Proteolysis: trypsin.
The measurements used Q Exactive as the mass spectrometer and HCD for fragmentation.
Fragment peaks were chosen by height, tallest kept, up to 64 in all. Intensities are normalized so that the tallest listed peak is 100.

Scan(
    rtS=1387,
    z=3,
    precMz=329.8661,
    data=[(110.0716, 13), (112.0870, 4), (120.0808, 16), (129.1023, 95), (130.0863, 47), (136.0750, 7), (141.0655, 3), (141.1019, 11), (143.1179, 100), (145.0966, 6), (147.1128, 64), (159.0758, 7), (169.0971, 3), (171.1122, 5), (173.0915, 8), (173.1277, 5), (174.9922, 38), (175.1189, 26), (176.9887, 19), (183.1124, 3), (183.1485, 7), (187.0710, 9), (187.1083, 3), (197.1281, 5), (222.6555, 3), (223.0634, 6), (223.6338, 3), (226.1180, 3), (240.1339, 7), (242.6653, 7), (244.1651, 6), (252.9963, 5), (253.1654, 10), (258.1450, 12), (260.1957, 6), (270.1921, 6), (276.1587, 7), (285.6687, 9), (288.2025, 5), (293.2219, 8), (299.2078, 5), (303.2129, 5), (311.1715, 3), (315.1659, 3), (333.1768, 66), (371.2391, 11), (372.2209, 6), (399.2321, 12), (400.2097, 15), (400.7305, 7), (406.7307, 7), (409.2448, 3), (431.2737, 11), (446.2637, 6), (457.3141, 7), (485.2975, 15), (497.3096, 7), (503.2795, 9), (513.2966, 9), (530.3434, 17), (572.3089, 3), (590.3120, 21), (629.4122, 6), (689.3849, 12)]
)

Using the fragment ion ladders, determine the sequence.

Taking the precursor at m/z 329.8661 with its charge of 3+, we get a neutral mass of 986.576 Da.

y ladder as read from the C-terminus, with water plus a proton (19.018) as the base:
y1 147.1128: +128.0950 = K
y2 276.1587: +129.0459 = E
y3 333.1768: +57.0181 = G
y4 446.2637: +113.0869 = L/I
y5 503.2795: +57.0158 = G
y6 590.3120: +87.0325 = S
y7 689.3849: +99.0729 = V
From the last y ion to the intact peptide (MH+): 298.20 = a gap of unknown composition

b series (read from the N-terminus; start 1.007, a proton):
b1 171.1122: +170.1049 = L/I with the terminal +57.02
b2 299.2078: +128.0956 = K

The peptide assignment is (cam)-IKVSGLGEK, for which the calculated mass is 986.576 Da. The steps do not tell L from I, so the letters chosen there are not shown by the ladders.

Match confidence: 0.85
Explained peaks: 129.1023 y1-H2O; 130.0863 y1-NH3; 141.1019 b2-H2O++; 143.1179 a1; 147.1128 y1; 159.0758 GE-CO internal; 169.0971 VS-H2O internal; 171.1122 b1; 187.0710 GE internal; 187.1083 VS internal; 223.6338 y4++; 258.1450 y2-H2O; 276.1587 y2; 299.2078 b2; 315.1659 y3-H2O; 333.1768 y3; 400.7305 y8-NH3++; 409.2448 y8++; 446.2637 y4; 503.2795 y5; 572.3089 y6-H2O; 590.3120 y6; 689.3849 y7